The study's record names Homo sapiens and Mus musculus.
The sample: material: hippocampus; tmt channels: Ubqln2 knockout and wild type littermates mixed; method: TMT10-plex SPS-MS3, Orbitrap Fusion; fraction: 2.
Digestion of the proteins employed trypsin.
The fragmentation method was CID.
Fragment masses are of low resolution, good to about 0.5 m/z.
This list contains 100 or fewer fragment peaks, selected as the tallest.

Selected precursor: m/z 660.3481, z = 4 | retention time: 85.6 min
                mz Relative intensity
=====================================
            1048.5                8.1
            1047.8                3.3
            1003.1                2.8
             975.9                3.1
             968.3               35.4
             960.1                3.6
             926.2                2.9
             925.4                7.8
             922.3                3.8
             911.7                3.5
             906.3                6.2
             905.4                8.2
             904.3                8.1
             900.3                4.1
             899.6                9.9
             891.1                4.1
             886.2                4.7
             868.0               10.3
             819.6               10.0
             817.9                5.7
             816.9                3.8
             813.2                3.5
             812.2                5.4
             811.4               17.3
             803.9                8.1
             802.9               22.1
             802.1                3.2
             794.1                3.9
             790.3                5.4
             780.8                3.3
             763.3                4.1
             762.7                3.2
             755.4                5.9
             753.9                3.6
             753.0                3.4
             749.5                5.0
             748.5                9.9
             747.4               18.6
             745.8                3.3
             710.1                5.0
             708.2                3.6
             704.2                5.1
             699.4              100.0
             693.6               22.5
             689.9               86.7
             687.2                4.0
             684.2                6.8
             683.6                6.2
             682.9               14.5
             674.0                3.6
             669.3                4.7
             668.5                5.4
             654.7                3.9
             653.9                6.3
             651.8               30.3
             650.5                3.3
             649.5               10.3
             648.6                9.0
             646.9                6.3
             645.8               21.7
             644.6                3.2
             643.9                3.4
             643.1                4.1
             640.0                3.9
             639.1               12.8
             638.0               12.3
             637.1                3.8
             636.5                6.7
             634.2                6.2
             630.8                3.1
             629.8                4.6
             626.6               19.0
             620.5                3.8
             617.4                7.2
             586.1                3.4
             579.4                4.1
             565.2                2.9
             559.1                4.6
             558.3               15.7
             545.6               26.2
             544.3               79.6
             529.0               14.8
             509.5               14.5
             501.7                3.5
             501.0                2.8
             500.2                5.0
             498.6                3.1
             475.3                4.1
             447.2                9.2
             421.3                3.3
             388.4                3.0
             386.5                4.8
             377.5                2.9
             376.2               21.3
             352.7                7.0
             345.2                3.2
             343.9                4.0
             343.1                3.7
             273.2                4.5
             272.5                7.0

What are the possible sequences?
(+229.16)-ISQMTNLQELHLC(+57.02)HC(+57.02)PAK(+229.16) (99%)

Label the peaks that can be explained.
* 699.4 = b15^3
* 544.3 = y3
* 968.3 = b14^2
* 645.8 = b14^3
* 376.2 = y1
* 747.4 = y10^2
* 811.4 = y11^2
* 558.3 = b3
* 682.9 = y9^2
* 638.0 = b9^2
* 868.0 = y12^2
* 819.6 = b12^2
* 899.6 = b13^2
* 447.2 = y2
* 1048.5 = b15^2
* 904.3 = b6
* 790.3 = b5
* 559.1 = b3 M+1
* 343.1 = b1

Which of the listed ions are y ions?
y1, y2, y3, y9, y10, y11 and y12.

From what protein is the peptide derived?
Volume-regulated anion channel subunit LRRC8D (LRRC8D, Q7L1W4, Homo sapiens), residues 509 to 526 (shared; other genes: 1).

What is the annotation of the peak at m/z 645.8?
Identity of m/z 645.8: b14^3 - the first 14 residues (ISQMTNLQELHLCH), charge 3+.

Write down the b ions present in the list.
b1, b3, b5, b6, b9, b12, b13, b14 and b15.